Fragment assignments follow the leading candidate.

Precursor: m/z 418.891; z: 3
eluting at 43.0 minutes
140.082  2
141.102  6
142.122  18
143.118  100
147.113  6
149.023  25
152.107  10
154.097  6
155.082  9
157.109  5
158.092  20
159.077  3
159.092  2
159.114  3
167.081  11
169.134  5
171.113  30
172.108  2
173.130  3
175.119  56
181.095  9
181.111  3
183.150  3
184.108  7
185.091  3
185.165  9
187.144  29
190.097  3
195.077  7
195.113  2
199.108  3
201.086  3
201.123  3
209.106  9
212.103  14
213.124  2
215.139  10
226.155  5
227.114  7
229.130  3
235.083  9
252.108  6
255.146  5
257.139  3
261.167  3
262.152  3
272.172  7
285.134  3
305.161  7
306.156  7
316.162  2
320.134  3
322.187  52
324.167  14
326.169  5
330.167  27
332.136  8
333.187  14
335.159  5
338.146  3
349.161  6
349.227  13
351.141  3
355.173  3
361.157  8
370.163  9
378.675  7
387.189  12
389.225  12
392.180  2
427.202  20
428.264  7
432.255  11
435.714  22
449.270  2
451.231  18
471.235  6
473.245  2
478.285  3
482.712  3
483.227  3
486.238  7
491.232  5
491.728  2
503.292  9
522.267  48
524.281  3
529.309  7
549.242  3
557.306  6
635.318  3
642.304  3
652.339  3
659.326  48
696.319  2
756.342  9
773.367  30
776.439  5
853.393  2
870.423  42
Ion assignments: a_2 at 143.12, y_1-H2O at 157.11, y_1-NH3 at 158.09, b_2 at 171.11, y_1 at 175.12, internal TP-H2O at 181.10, internal PN-CO at 184.11, internal LT-CO at 187.14, internal TP at 199.11, internal AE at 201.09, internal PN at 212.10, internal LT at 215.14, internal NH at 252.11, y_2-NH3 at 305.16, internal HAE-H2O at 320.13, y_2 at 322.19, y_5 2+ at 330.17, internal HAE at 338.15, internal PNH at 349.16, y_6-NH3 2+ at 378.68, y_6 2+ at 387.19, y_7-NH3 2+ at 427.20, y_7 2+ at 435.71, y_3 at 451.23, y_8 2+ at 486.24, y_4 at 522.27, internal PNHAE at 549.24, y_5-NH3 at 642.30, y_5 at 659.33, y_6-NH3 at 756.34, y_6 at 773.37, y_7-NH3 at 853.39, y_7 at 870.42
Matches:
* AVLTPNHAEFR | 99%
Modifications: none; Monoisotopic mass: 1253.6517 Da; Share of listed intensity explained: 63%; Bonds covered: 9 of 10; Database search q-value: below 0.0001; Protein: ATP-dependent (S)-NAD(P)H-hydrate dehydratase (NAXD, A0A9L0TIJ1); Measured neutral mass: 1253.651 Da; Stretches of unproven order: A1-V2
Apparently also in the isolation window: SVHFPGQAVGTR (3+, m/z 419.22): b_3 at 324.17, y_3 at 333.19, y_4 at 432.26, b_4 at 471.24, y_5 at 503.29

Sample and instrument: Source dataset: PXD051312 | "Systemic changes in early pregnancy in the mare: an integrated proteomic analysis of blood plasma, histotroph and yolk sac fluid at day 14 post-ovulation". Derived from Equus caballus. Protein digestion was performed with trypsin. The fragmentation method was HCD.